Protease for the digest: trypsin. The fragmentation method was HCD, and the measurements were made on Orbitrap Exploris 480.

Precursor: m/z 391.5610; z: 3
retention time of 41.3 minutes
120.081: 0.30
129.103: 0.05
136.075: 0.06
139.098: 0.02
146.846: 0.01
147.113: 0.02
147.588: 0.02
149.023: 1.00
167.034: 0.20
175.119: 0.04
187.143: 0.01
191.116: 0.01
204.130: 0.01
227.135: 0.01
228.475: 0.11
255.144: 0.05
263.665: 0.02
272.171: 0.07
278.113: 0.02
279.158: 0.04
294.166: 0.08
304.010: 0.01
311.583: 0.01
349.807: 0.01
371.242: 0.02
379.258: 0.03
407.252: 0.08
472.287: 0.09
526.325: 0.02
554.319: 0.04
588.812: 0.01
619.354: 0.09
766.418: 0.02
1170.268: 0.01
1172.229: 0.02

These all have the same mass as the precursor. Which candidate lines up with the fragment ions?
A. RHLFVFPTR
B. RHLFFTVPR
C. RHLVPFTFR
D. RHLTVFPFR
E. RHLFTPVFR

Candidate B. Matched ions (b and y): 8 for A, 11 for B, 6 for C, 6 for D and 8 for E.

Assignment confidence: 0.99
Ion assignments:
* 120.081 = imm F
* 147.588 = b2(2+)
* 175.119 = y1
* 204.130 = b3(2+)
* 255.144 = y2-17
* 272.171 = y2
* 294.166 = b2
* 371.242 = y3
* 379.258 = a3
* 407.252 = b3
* 472.287 = y4
* 526.325 = a4
* 554.319 = b4
* 619.354 = y5
* 766.418 = y6